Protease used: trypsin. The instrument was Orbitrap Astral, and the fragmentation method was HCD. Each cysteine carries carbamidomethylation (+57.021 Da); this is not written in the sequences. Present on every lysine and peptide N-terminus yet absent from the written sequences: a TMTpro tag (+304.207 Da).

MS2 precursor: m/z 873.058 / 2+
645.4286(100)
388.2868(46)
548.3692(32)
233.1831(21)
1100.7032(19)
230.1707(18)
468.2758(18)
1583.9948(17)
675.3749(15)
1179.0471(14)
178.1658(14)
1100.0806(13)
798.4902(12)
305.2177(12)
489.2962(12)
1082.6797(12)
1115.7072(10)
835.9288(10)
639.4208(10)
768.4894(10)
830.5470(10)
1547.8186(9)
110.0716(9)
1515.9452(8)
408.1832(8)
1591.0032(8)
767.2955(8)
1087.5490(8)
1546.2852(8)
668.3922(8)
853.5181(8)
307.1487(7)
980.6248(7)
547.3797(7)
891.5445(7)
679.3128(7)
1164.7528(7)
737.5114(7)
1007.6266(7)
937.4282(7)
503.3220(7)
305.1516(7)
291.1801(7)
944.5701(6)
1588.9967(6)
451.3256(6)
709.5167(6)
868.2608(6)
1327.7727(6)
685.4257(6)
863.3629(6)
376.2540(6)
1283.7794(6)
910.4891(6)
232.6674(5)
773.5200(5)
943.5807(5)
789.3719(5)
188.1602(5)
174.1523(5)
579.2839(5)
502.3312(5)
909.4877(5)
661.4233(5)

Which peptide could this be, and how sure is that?
YLSKPPK (98%)

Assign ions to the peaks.
451.3256: y1 | 548.3692: y2 | 645.4286: y3 | 1164.7528: y5 | 639.4208: y6 2+ | 468.2758: b1 | 668.3922: b3 | 1100.7032: b4 | 1082.6797: b4-H2O

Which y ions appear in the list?
y1, y2, y3, y5 and y6.

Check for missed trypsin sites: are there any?
The peptide contains none.

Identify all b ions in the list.
b1, b3 and b4.

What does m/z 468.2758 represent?
At m/z 468.2758: b1, corresponding to the first residue (Y), charge 1+.